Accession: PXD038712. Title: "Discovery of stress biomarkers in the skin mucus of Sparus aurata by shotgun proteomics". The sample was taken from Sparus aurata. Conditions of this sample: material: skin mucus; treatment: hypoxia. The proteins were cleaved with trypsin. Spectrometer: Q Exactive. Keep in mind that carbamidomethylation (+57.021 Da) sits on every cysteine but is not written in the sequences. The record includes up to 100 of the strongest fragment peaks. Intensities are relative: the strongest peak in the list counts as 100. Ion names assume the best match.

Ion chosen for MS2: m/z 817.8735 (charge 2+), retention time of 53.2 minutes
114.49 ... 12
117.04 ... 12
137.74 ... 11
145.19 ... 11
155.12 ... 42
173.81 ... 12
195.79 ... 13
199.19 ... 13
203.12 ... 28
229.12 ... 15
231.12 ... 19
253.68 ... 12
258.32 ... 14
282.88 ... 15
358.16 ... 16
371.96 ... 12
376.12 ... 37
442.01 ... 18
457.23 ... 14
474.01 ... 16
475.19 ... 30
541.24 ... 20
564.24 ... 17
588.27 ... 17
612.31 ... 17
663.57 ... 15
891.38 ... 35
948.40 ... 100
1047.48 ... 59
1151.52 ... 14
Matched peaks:
564.24,y4
891.38,y7 +PTE
948.40,y8 +G
1047.48,y9 +V
231.12,b2 +VM
475.19,b4 +ED
588.27,b5 +I
203.12,a2
229.12,internal DI
358.16,internal EDI
376.12,internal MED
457.23,internal EDIV
Potential peptides: {"VMEDIVGPTECQEK": "very likely"}
Modifications: only the fixed ones
Theoretical neutral mass: 1633.7328 Da
Backbone bonds with an ion: 6 of 13
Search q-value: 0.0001
Precursor neutral mass: 1633.732 Da
Residues whose order the peaks leave open: V1-M2, E3-D4, P8-E10, C11-K14